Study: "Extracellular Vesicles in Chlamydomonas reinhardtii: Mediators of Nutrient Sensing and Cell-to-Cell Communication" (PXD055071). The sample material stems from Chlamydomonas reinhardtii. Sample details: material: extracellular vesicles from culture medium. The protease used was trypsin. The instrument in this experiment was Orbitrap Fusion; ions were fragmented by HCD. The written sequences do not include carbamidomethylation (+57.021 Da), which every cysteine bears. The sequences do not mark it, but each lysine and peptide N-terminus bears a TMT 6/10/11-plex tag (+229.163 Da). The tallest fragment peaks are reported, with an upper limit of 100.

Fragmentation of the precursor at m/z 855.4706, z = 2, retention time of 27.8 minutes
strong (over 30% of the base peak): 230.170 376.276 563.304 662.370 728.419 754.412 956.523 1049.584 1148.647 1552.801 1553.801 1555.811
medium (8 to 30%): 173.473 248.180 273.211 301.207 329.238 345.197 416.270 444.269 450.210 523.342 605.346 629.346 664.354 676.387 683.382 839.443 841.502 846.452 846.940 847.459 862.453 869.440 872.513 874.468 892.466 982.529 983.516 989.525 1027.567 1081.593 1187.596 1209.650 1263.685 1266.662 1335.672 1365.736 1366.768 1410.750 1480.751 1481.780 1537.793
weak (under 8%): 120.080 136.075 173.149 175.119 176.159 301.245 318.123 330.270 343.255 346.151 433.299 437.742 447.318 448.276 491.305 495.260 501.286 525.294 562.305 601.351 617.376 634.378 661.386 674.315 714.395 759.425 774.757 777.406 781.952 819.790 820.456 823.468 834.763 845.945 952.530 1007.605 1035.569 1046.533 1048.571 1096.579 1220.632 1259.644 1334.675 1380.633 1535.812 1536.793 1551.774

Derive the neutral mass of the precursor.
1708.927 Da, the result of (m/z minus 1.00728) times 2.

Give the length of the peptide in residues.
It contains 11 residues.

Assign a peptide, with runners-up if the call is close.
1. DVGQVLDACFK	confident, 99%

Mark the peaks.
120.080,imm. F
230.170,intact tag
345.197,b1
376.276,y1
416.270,a2
444.269,b2
501.286,b3
523.342,y2
601.351,a4
629.346,b4
683.382,y3
728.419,b5
754.412,y4
841.502,b6
846.452,prec-H2O++
846.940,prec-NH3++
869.440,y5
956.523,b7
982.529,y6
1027.567,b8
1081.593,y7
1187.596,b9
1209.650,y8
1266.662,y9
1334.675,b10
1365.736,y10